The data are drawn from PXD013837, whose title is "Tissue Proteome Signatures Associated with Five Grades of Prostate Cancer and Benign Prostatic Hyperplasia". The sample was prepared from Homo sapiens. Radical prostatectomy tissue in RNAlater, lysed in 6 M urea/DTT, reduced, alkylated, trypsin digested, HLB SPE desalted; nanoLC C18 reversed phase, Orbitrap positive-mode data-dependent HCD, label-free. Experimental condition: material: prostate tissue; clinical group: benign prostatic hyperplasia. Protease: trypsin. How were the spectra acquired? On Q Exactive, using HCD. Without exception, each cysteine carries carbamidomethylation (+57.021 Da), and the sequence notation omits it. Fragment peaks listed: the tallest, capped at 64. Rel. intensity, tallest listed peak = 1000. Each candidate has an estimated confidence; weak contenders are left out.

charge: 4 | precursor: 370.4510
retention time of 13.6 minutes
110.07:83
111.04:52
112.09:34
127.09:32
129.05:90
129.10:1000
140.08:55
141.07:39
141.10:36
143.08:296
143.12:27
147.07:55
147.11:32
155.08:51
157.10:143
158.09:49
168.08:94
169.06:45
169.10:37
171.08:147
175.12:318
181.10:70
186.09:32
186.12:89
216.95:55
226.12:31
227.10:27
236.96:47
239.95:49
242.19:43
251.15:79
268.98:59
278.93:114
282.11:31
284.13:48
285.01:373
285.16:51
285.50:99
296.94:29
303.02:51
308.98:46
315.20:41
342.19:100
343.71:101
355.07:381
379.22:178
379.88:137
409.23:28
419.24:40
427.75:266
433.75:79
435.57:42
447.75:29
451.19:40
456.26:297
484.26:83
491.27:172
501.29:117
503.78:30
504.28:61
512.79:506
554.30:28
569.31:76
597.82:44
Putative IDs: {"GVQGP(+15.99)P(+15.99)GPAGKP(+15.99)GRR": "75%"}
Measured neutral mass: 1477.775 Da
Peaks accounted for: imm R-NH3 112.09; int. GP-CO 127.09; a2 129.10; int. PA-CO 141.10; int. GP(+15.99)-CO 143.08; int. GP 155.08; b2 157.10; y1-NH3 158.09; int. PA 169.10; int. GP(+15.99) 171.08; y1 175.12; int. QG 186.09; int. GK 186.12; int. GPA 226.12; int. P(+15.99)P(+15.99) 227.10; y4 2+ 251.15; int. GP(+15.99)P(+15.99) 284.13; b3 285.16; y8 3+ 285.50; y10 3+ 342.19; y6 2+ 343.71; y7 2+ 379.22; y11 3+ 379.88; y8-NH3 2+ 419.24; y8 2+ 427.75; b14 3+ 435.57; y9-NH3 2+ 447.75; y9 2+ 456.26; y4-NH3 484.26; y4 501.29; y10-NH3 2+ 504.28; y10 2+ 512.79; y11 2+ 569.31; y12 2+ 597.82